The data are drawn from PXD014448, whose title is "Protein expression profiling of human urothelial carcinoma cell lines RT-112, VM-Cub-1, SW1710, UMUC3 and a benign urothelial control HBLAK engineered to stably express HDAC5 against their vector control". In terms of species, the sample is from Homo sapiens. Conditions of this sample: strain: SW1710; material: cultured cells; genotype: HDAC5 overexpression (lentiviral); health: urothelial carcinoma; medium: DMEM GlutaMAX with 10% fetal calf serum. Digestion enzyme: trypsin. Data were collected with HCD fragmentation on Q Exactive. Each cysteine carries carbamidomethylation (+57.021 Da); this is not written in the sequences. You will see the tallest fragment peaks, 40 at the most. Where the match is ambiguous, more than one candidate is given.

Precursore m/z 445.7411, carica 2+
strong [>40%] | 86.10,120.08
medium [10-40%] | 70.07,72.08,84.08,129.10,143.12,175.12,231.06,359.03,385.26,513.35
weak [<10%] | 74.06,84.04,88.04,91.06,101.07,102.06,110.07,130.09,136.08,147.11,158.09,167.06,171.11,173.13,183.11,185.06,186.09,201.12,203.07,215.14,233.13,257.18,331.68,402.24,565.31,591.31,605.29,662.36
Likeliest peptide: DDFPLRK (0.80)
Labelled peaks: y1 147.11, y4 513.35, y4^2 257.18, b2 231.06, y1-H2O 129.10, y1-NH3 130.09, a1 88.04, a2 203.07, imm. P 70.07, imm. K-NH3 84.08, imm. L/I 86.10, imm. F 120.08